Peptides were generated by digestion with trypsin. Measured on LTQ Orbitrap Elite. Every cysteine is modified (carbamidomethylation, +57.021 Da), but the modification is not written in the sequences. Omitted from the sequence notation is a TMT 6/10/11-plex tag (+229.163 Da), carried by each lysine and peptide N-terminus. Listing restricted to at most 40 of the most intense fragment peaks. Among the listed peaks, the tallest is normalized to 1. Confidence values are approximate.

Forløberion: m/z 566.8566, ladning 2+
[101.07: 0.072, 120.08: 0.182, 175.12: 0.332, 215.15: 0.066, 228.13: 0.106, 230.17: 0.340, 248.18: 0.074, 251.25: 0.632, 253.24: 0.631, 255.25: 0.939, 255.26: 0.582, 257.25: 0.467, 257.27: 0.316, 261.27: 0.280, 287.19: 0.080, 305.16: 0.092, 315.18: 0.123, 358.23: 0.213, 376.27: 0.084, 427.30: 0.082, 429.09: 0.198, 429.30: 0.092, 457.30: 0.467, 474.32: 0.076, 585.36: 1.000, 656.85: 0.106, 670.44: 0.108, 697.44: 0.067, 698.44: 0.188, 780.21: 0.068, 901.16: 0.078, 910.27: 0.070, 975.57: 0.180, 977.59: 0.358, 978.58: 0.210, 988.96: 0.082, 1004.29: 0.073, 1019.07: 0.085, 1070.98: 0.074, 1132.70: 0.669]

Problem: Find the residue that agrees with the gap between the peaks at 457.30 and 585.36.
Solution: Here the gap is 128.06, a match for glutamine (Q) with its residue mass of 128.06.

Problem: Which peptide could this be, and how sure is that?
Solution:
1. GAVQIIFR [0.98]

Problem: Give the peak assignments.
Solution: b4 at 585.36, precursor at 1132.70, b3 at 457.30, cleaved tag at 230.17, y1 at 175.12, b2 at 358.23, b5 at 698.44, immonium F at 120.08, a5 at 670.44, a3 at 429.30, y2-NH3 at 305.16, b1 at 287.19, immonium Q at 101.07

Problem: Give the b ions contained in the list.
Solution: b1, b2, b3, b4 and b5.